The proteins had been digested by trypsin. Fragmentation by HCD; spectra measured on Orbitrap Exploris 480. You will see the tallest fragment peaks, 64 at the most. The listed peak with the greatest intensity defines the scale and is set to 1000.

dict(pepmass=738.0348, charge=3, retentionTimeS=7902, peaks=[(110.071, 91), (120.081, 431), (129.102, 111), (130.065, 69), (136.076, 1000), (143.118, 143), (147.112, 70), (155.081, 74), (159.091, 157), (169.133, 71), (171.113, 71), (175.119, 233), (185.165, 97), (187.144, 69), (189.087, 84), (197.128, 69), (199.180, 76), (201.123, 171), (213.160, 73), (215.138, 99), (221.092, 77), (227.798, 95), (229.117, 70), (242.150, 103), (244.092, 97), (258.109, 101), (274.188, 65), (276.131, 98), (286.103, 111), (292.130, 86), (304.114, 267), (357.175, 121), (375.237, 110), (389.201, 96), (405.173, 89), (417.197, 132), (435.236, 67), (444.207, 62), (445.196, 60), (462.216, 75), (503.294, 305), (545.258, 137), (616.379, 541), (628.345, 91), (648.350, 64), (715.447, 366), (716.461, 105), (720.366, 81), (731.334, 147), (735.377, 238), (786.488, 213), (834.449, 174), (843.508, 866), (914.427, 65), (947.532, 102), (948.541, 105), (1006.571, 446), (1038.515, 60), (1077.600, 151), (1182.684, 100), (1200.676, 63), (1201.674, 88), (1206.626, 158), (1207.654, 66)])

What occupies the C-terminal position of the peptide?
Arginine, R.

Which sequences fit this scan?
1) TSDIQWFQEAYGAVIQTVR, probability 99%

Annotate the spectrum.
ion	m/z
y1 +R	175.119
y2 +V	274.188
y3 +T	375.237
y4 +Q	503.294
y5 +I	616.379
y6 +V	715.447
y7 +A	786.488
y8 +G	843.508
y9 +Y	1006.571
y10 +A	1077.600
b2 +TS	189.087
b3 +D	304.114
b4 +I	417.197
b5 +Q	545.258
b6 +W	731.334
b3-H2O	286.103
a4	389.201
int(AV-CO)	143.118
int(AV)	171.113
int(VI-CO)	185.165
int(TV)	201.123
int(VI)	213.160
int(YG)	221.092
int(DI)	229.117
int(IQ)	242.150
int(QE)	258.109
int(AYG)	292.130
int(DIQ)	357.175
int(SDIQ)	444.207
int(QWF)	462.216
Imm-F	120.081
Imm-Y	136.076
Imm-W	159.091